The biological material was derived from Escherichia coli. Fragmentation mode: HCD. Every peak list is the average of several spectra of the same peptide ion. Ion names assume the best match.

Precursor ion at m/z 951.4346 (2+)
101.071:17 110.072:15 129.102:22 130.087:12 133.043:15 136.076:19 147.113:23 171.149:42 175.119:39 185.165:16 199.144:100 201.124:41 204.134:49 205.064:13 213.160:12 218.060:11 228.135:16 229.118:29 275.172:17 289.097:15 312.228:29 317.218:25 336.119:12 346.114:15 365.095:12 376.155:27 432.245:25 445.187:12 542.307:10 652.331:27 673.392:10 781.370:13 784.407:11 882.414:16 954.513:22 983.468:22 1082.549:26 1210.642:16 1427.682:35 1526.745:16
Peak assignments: 147.113 [y1+]; 204.134 [y2+]; 317.218 [y3+]; 432.245 [y4+]; 652.331 [y6+]; 781.370 [y7+]; 882.414 [y8+]; 983.468 [y9+]; 1082.549 [y10+]; 229.118 [b2+]; 376.155 [b3+]; 129.102 [y1-H2O+]; 130.087 [y1-NH3+]; 201.124 [a2+]; 171.149 [int. VV-CO]; 199.144 [int. VV]; 205.064 [int. M[Oxidation]G]; 218.060 [int. GC[Carbamidomethyl]]; 228.135 [int. QV]; 289.097 [int. C[Carbamidomethyl]Q]; 336.119 [int. GYD]; 346.114 [int. GC[Carbamidomethyl]Q]; 365.095 [int. M[Oxidation]GC[Carbamidomethyl]]; 445.187 [int. GC[Carbamidomethyl]QV]; 101.071 [imm(Q)]; 133.043 [imm(C(cam))]; 136.076 [imm(Y)]
Best candidate: DLM[Oxidation]GC[Carbamidomethyl]QVVTTEGYDLGK, 99%
Modified residues: oxidation on M3 and carbamidomethylation on C5
Explained intensity: 73%
Bonds covered: 11 of 16
Order not shown by the fragments: D1-L2, G4-V7, G12-Y13